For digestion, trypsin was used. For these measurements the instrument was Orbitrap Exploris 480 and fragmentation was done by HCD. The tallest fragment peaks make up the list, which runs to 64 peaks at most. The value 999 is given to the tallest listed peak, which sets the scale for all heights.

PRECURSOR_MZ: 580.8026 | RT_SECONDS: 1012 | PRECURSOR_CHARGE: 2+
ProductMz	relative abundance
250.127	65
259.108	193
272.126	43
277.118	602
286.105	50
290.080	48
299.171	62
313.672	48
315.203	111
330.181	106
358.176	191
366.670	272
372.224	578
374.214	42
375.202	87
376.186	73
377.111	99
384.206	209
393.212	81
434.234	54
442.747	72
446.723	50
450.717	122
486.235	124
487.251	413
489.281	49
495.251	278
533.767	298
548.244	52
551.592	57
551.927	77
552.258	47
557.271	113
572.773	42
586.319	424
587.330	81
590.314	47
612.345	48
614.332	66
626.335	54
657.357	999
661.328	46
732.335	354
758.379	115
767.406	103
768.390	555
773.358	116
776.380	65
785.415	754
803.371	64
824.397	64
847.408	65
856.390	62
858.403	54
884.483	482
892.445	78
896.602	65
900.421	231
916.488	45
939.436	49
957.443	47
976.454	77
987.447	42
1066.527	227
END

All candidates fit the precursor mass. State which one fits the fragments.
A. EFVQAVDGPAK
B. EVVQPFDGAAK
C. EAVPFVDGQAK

Option A, EFVQAVDGPAK. Matched b and y ions by option: 11 for A, 0 for B and 1 for C.

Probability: 0.99
Annotated peaks: b2-H2O = 259.108, int(VDG) = 272.126, b2 = 277.118, int(VQA) = 299.171, y3 = 315.203, b3-H2O = 358.176, y4 = 372.224, int(FVQ) = 375.202, b3 = 376.186, y8-H2O(2+) = 384.206, y8(2+) = 393.212, y9-NH3(2+) = 434.234, y9(2+) = 442.747, b4-H2O = 486.235, y5 = 487.251, b5-H2O = 557.271, y6 = 586.319, y7 = 657.357, y8-H2O = 767.406, y8-NH3 = 768.390, y8 = 785.415, y9 = 884.483